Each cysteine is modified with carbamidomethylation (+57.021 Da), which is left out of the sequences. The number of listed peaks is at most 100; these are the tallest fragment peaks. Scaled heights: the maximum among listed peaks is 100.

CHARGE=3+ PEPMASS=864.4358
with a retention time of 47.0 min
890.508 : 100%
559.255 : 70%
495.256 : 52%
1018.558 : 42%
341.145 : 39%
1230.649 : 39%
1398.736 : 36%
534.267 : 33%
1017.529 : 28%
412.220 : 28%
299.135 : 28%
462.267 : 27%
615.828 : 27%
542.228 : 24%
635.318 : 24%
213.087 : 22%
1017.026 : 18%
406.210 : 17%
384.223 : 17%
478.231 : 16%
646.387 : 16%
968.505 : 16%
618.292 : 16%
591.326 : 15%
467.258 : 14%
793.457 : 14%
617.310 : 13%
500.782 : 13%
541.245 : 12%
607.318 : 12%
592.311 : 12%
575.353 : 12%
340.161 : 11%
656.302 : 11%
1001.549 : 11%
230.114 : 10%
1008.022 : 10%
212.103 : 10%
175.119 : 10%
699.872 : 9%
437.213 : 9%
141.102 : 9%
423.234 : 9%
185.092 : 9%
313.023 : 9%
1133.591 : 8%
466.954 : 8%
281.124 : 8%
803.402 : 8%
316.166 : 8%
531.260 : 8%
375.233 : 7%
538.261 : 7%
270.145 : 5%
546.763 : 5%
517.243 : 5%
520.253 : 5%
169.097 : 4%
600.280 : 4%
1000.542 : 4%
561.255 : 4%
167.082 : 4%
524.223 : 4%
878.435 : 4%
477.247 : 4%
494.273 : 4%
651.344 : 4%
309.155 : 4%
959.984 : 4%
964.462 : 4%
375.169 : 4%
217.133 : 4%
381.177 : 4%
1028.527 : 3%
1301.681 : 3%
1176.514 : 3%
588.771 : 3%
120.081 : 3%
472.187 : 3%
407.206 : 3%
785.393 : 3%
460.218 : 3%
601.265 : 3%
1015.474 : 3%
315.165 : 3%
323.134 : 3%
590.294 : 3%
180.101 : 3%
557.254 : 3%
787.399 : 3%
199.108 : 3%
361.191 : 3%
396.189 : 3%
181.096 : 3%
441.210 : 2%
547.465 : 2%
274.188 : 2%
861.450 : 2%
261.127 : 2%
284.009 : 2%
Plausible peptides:
* PSNLM[Oxidation]PPPNQTPAPDQPFALSTVR [secure, 99%]
PTMs: oxidation on M5
Elemental formula: C114H179N31O36S
Precursor error: +0.2 ppm
Protein match: Holocytochrome c-type synthase (HCCS, P53701)
Residues: 81-104
Measured neutral mass: 2590.286 Da
Residues the ladder does not order: P1-S2, P7-N9, Q10-T11
Identified fragments: 890.508 is y8; 559.255 is b5; 495.256 is b5-CH4SO; 1018.558 is y9; 341.145 is int. PDQ; 1230.649 is y11; 1398.736 is y13; 534.267 is int. PPPNQ; 1017.529 is y19++ isotope; 412.220 is b4; 299.135 is b3; 462.267 is y4; 615.828 is y11++; 542.228 is b5-NH3; 635.318 is int. PPPNQT; 213.087 is int. PD; 1017.026 is y19++; 406.210 is int. PPPN; 384.223 is a4; 646.387 is y6; 968.505 is y18++; 793.457 is y7; 500.782 is y9-H2O++; 541.245 is b5-H2O; 607.318 is y11-NH3++; 592.311 is b6-CH4SO; 575.353 is y5; 340.161 is int. PNQ; 656.302 is b6; 1001.549 is y9-NH3; 230.114 is int. QT; 1008.022 is y19-H2O++; 212.103 is int. PN; 175.119 is y1; 699.872 is y13++; 437.213 is int. PPNQ; 141.102 is int. PA-CO; 185.092 is b2; 1133.591 is y10; 281.124 is b3-H2O; 316.166 is int. PFA; 531.260 is a5; 375.233 is y3; 538.261 is int. PPNQT; 270.145 is int. TPA; 169.097 is int. PA; 167.082 is b2-H2O; 651.344 is y12++; 309.155 is int. PPN; 959.984 is y18-NH3++; 964.462 is b9; 375.169 is int. NLM[Oxidation]; 381.177 is int. PAPD; 1301.681 is y12; 120.081 is immonium F; 315.165 is int. SNL; 199.108 is int. TP; 181.096 is int. TP-H2O; 441.210 is int. PNQT; 274.188 is y2; 261.127 is int. LM[Oxidation]

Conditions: The material is from Homo sapiens. MS2 fragmentation method: HCD.